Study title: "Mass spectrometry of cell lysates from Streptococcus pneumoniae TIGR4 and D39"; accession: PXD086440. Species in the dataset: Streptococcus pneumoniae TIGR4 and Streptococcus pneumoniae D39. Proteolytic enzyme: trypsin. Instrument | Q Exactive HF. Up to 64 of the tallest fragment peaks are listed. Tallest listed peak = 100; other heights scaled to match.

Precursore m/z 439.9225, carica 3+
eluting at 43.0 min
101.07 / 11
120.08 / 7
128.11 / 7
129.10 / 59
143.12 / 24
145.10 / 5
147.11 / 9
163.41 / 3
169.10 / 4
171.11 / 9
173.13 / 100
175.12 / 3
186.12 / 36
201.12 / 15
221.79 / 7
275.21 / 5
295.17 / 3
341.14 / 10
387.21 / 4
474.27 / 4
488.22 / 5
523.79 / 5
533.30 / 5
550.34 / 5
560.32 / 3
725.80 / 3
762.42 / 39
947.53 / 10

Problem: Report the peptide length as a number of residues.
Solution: Peptide length = 12 residues.

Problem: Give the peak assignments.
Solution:
101.07	Imm-Q
120.08	Imm-F
129.10	y1-H2O
143.12	internal VA-CO
147.11	y1
171.11	internal VA
173.13	a2
186.12	internal GK
201.12	b2
275.21	y2
341.14	internal PDQ
474.27	y8++
488.22	internal PDQF
533.30	y4-NH3
550.34	y4
762.42	y6
947.53	y8

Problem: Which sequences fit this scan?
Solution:
1) TVAVGKPDQFKK - 99%

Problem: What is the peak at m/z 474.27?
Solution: Identity of m/z 474.27: y8++ - the last 8 residues (GKPDQFKK), charge 2+.

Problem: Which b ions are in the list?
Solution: b2.

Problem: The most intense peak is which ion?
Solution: m/z 173.13: a2, the first 2 residues (TV), charge 1+, minus CO.

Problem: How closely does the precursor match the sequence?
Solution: The calculated m/z comes out at 439.9224, for an error of +0.3 ppm.